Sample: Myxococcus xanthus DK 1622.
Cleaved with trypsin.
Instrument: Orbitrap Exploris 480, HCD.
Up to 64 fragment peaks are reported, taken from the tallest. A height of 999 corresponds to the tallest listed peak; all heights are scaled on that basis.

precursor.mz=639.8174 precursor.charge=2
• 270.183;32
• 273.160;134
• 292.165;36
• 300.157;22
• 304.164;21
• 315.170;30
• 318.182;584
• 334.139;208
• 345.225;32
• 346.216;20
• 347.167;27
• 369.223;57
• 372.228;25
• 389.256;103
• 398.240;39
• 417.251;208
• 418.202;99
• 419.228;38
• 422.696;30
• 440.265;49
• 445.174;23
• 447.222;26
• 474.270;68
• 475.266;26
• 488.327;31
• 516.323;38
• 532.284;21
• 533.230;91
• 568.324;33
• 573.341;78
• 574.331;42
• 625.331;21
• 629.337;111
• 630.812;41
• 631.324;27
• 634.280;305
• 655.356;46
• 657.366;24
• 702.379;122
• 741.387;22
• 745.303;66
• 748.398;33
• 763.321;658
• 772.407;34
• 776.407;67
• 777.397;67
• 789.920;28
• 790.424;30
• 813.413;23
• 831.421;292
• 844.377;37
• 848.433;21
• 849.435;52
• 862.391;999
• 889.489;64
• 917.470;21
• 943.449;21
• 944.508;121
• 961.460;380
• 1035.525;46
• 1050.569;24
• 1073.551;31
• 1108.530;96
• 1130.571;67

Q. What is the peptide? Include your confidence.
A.
1) GLFVVETDADGR 99%

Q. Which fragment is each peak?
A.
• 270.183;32 [?]
• 273.160;134 [?]
• 292.165;36 [?]
• 300.157;22 [?]
• 304.164;21 [?]
• 315.170;30 [?]
• 318.182;584 [b3]
• 334.139;208 [?]
• 345.225;32 [?]
• 346.216;20 [?]
• 347.167;27 [y3]
• 369.223;57 [?]
• 372.228;25 [?]
• 389.256;103 [a4]
• 398.240;39 [?]
• 417.251;208 [b4]
• 418.202;99 [y4]
• 419.228;38 [?]
• 422.696;30 [y8-H2O++]
• 440.265;49 [?]
• 445.174;23 [?]
• 447.222;26 [?]
• 474.270;68 [?]
• 475.266;26 [?]
• 488.327;31 [a5]
• 516.323;38 [b5]
• 532.284;21 [?]
• 533.230;91 [y5]
• 568.324;33 [?]
• 573.341;78 [?]
• 574.331;42 [?]
• 625.331;21 [?]
• 629.337;111 [?]
• 630.812;41 [parent-H2O++]
• 631.324;27 [?]
• 634.280;305 [y6]
• 655.356;46 [?]
• 657.366;24 [?]
• 702.379;122 [?]
• 741.387;22 [?]
• 745.303;66 [?]
• 748.398;33 [?]
• 763.321;658 [y7]
• 772.407;34 [?]
• 776.407;67 [?]
• 777.397;67 [?]
• 789.920;28 [?]
• 790.424;30 [?]
• 813.413;23 [?]
• 831.421;292 [?]
• 844.377;37 [y8-H2O]
• 848.433;21 [?]
• 849.435;52 [?]
• 862.391;999 [y8]
• 889.489;64 [?]
• 917.470;21 [?]
• 943.449;21 [y9-H2O]
• 944.508;121 [?]
• 961.460;380 [y9]
• 1035.525;46 [?]
• 1050.569;24 [?]
• 1073.551;31 [?]
• 1108.530;96 [y10]
• 1130.571;67 [?]

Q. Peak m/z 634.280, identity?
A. The peak at m/z 634.280 comes from y6, that is, the last 6 residues (TDADGR), charge 1+.

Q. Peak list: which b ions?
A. b3, b4 and b5.